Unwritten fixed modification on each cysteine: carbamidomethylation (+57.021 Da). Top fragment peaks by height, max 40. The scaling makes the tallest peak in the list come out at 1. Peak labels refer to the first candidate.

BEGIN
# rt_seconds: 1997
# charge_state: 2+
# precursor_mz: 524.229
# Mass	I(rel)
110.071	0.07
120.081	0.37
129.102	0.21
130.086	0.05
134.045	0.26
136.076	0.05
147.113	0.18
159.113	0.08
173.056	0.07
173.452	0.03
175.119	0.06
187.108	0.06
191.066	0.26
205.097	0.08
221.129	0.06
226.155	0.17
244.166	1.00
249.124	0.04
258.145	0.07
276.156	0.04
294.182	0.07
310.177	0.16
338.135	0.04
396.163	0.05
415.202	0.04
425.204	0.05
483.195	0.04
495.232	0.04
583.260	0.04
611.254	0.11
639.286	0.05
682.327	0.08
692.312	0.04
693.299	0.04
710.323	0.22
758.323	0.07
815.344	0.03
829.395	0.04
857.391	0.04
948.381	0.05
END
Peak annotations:
- y1 +D, 134.045
- y2 +G, 191.066
- y3 +F, 338.135
- y10, 948.381
- b2 +VS, 187.108
- b5 +GNH, 495.232
- b7 +SG, 639.286
- b8 +A, 710.323
- b9 +F, 857.391
- y2-18, 173.056
- b8-18, 692.312
- b8-17, 693.299
- a2, 159.113
- a8, 682.327
- a9, 829.395
- int. SGNH, 396.163
- immonium H, 110.071
- immonium F, 120.081
Rank 1: VSGNHSGAFGD
Confidence: 0.99
Lower-ranked matches: n/a
Chemical formula: C43H62N14O17
Theoretical neutral mass: 1046.4417 Da
Intensity explained: 41%
Backbone bonds with an ion: 7 of 10
Specificity: one end was not made by the enzyme
Order not shown by the fragments: G3-H5, S6-G7

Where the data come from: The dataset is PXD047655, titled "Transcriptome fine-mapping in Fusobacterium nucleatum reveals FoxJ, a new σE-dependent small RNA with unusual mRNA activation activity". The biological material was derived from Fusobacterium nucleatum subsp. nucleatum ATCC 23726. Sample details: strain: ATCC 23726; material: cells; genome: NZ_CP028109.1. Digestion: trypsin. Instrument: Orbitrap Fusion (fragmentation by HCD).